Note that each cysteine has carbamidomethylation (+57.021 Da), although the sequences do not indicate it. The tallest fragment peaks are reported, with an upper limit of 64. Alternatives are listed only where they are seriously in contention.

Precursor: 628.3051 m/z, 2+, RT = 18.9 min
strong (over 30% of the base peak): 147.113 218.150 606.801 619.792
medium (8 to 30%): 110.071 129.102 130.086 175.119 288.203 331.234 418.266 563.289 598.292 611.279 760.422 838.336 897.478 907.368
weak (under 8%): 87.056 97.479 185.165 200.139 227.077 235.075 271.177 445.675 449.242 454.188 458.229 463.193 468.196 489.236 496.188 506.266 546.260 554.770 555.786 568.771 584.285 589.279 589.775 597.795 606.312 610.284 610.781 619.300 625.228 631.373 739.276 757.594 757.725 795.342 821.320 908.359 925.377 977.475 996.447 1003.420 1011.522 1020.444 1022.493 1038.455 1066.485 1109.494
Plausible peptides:
- (carb)-SNNHENVSLAK: almost certain, 99%
Modified residues: carbamylation on the N-terminus
Chemical formula: C50H82N18O20
Monoisotopic mass: 1254.5953 Da
Precursor mass error: +0.3 ppm
Cleavages seen: 10 of 10
Organism: Homo sapiens
Precursor neutral mass: 1254.596 Da
Residues the ladder does not order: none
Ions assigned:
m/z 619.792: p-NH3++
m/z 147.113: y1
m/z 218.150: y2
m/z 129.102: y1-H2O
m/z 563.289: y10++
m/z 130.086: y1-NH3
m/z 760.422: y7
m/z 897.478: y8
m/z 418.266: y4
m/z 907.368: b8-H2O
m/z 838.336: b7
m/z 331.234: y3
m/z 110.071: H immonium
m/z 925.377: b8
m/z 449.242: y8++
m/z 619.300: p-H2O++
m/z 631.373: y6
m/z 908.359: b8-NH3
m/z 1020.444: b9-H2O
m/z 496.188: b4
m/z 454.188: b8-H2O++
m/z 200.139: y2-H2O
m/z 1038.455: b9
m/z 506.266: y9++
m/z 739.276: b6
m/z 87.056: N immonium
m/z 1109.494: b10
m/z 463.193: b8++
m/z 554.770: y10-NH3++
m/z 227.077: b2-H2O
m/z 1011.522: y9
m/z 821.320: b7-NH3
m/z 625.228: b5
m/z 468.196: a4

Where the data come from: The sample was taken from Homo sapiens. Conditions of this sample: strain: U2OS; treatment: untreated; time: 0 h; extract: His10-SUMO-2 conjugate purification (denaturing). The peptides result from digestion with trypsin. Dissociation method: HCD.